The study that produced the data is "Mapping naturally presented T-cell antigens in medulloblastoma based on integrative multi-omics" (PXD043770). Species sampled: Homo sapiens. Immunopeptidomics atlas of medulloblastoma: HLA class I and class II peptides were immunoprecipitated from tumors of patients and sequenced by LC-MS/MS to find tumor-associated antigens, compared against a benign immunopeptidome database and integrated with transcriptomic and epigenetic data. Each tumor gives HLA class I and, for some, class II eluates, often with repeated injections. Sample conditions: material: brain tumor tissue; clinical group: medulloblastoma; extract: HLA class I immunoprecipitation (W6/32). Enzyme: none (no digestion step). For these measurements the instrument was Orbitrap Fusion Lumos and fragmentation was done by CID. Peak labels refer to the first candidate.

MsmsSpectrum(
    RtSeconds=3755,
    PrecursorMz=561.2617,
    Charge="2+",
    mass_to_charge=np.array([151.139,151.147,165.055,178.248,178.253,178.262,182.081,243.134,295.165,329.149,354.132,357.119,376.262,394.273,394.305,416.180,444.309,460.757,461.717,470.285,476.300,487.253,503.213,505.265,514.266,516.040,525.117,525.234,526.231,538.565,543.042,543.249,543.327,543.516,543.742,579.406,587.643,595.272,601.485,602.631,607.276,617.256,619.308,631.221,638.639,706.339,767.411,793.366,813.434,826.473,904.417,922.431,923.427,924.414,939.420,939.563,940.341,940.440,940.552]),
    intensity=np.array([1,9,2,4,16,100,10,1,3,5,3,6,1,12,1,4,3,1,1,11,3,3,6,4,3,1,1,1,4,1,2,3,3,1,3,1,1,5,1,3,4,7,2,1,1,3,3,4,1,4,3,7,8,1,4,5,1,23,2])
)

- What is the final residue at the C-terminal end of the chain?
  Y = tyrosine.

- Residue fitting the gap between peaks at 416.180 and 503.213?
  The residue mass of serine (S) is 87.032, which matches the gap of 87.033.

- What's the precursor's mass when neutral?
  With 1.00728 as the proton mass, (m/z − 1.00728) × 2 = 1120.509 Da.

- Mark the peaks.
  {"182.081": "y1 +Y", "329.149": "y2 +F", "416.180": "y3 +S", "503.213": "y4 +S", "617.256": "y5 +N", "243.134": "b2 +EI", "505.265": "b4 +YV", "619.308": "b5 +N", "706.339": "b6 +S", "793.366": "b7 +S", "940.440": "b8 +F", "487.253": "b4-H2O", "922.431": "b8-H2O", "923.427": "b8-H2O 13C"}

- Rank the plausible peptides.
  EIYVNSSFY
Probability correct: 99%

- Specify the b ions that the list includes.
  b2, b4, b5, b6, b7 and b8.